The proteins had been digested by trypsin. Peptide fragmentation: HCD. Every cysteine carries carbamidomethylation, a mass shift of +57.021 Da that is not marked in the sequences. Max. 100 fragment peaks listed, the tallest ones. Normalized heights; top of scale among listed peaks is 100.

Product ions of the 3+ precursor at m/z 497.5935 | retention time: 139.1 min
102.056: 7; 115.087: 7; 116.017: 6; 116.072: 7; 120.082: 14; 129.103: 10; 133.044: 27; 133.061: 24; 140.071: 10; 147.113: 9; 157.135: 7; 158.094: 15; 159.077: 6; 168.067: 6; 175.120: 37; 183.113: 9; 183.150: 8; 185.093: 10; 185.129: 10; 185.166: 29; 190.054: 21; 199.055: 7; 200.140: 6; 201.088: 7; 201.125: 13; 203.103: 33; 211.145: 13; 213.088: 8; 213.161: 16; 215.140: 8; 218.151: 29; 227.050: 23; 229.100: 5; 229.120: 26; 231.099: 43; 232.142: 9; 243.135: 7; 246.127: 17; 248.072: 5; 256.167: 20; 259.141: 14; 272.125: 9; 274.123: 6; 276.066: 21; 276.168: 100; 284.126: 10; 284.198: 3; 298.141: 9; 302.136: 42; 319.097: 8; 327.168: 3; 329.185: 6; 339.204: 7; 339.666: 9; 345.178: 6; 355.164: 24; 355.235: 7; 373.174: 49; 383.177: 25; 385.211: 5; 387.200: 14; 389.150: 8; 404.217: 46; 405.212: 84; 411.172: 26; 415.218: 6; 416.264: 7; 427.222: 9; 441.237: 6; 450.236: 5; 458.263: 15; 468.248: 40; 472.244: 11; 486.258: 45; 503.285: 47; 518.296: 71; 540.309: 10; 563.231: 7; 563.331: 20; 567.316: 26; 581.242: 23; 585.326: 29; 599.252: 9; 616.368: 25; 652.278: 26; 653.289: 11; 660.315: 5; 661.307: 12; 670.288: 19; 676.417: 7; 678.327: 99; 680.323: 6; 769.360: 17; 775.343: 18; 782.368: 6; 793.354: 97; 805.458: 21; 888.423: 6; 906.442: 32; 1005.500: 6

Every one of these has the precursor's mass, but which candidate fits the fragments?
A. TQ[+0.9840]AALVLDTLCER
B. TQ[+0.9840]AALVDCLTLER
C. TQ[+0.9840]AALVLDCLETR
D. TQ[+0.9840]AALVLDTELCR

Which one? C, TQ[+0.9840]AALVLDCLETR. Matched b and y ions: 11 for A, 9 for B, 14 for C and 11 for D.

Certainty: confident
Peak identities: 102.056 = imm(E), 133.044 = imm(C(cam)), 157.135 = internal AL-28, 158.094 = y1-17, 175.120 = y1, 185.129 = internal AL, 185.166 = internal LV-28, 201.088 = internal Q[+0.9840]A, 201.125 = internal LD-28, 203.103 = a2, 213.088 = b2-18, 213.161 = internal LV, 215.140 = internal LE-28, 229.120 = internal LD, 231.099 = b2, 243.135 = internal LE, 246.127 = internal CL-28, 248.072 = internal DC-28, 256.167 = internal AAL, 259.141 = y2-17, 272.125 = internal Q[+0.9840]AA, 274.123 = internal CL, 276.066 = internal DC, 276.168 = y2, 284.126 = b3-18, 284.198 = internal ALV, 302.136 = b3, 339.666 = y5^2, 345.178 = a4, 355.164 = b4-18, 355.235 = internal AALV, 373.174 = b4, 385.211 = internal Q[+0.9840]AAL, 387.200 = y3-18, 389.150 = internal LDC, 405.212 = y3, 458.263 = a5, 468.248 = b5-18, 486.258 = b5, 518.296 = y4, 567.316 = b6-18, 585.326 = b6, 660.315 = y5-18, 661.307 = y5-17, 678.327 = y5, 775.343 = y6-18, 793.354 = y6, 888.423 = y7-18, 906.442 = y7, 1005.500 = y8